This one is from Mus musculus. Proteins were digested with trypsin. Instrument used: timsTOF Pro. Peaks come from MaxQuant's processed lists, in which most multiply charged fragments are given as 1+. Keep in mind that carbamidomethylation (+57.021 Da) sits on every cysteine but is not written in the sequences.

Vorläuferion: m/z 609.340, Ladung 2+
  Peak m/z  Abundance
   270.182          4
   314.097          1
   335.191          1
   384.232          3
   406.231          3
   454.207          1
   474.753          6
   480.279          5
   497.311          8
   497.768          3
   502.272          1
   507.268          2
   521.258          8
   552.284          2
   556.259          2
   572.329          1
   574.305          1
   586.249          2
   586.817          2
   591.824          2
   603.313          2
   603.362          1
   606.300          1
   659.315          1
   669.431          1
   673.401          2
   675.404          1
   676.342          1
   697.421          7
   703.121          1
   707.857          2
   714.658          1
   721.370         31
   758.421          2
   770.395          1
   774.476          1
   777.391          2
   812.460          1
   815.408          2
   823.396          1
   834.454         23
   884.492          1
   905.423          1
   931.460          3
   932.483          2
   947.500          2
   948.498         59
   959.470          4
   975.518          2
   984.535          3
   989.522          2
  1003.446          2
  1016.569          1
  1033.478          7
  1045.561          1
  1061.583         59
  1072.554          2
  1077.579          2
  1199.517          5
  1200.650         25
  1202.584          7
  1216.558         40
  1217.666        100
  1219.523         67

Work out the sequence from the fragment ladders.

The precursor at m/z 609.340 with charge 2+ has a neutral mass of 1216.665 Da.

The y series is read from the C-terminus and starts from water plus a proton (19.018):
y(n) 335.191: +316.173 = a stretch that the mass alone does not identify
y(n) 406.231: +71.040 = A
y(n) 521.258: +115.027 = D
y(n) 721.370: +200.112 = a mass that would fit L/I + S, or T + V
y(n) 834.454: +113.084 = L/I
y(n) 948.498: +114.044 = N
y(n) 1061.583: +113.085 = L/I
The last y ion falls 156.09 short of MH+, which corresponds to a mass that would fit R, or G + V

The b series is read from the N-terminus and starts from a proton (1.007):
b(n) 270.182: +269.175 = a mass that would fit L/I + R
b(n) 384.232: +114.050 = N
b(n) 497.311: +113.079 = L/I
b(n) 697.421: +200.110 = a mass that would fit L/I + S, or T + V
b(n) 812.460: +115.039 = D
b(n) 984.535: +172.075 = a mass that would fit A + T
Mass difference, last b ion to MH+ minus H2O: 215.13 = a mass that would fit K + S

Given the precursor mass, the b ion at 984.535 and the y ion at 335.191 break bonds that are 101.05 apart: T

These steps get as far as [156.09]LNL[200.110]DAT[215.13], leaving the gaps open. Mass does not tell L from I, so L stands for either.

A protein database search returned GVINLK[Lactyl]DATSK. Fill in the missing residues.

GV accounts for the 156.09 gap (calc. 156.090).
K[Lactyl] accounts for the 200.110 gap (calc. 200.116).
SK accounts for the 215.13 gap (calc. 215.127).
Whole peptide: calculated 1216.666 Da, measured 1216.665.

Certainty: 90%
Assignments: 335.191 [y3 +TSK] | 406.231 [y4 +A] | 521.258 [y5 +D] | 721.370 [y6 +K[Lactyl]] | 834.454 [y7 +L] | 948.498 [y8 +N] | 474.753 [y8(2+)] | 1061.583 [y9 +I] | 270.182 [b3 +GVI] | 384.232 [b4 +N] | 497.311 [b5 +L] | 697.421 [b6 +K[Lactyl]] | 812.460 [b7 +D] | 984.535 [b9 +AT] | 931.460 [y8-17] | 480.279 [b5-17] | 669.431 [a6] | 1217.666 [precursor]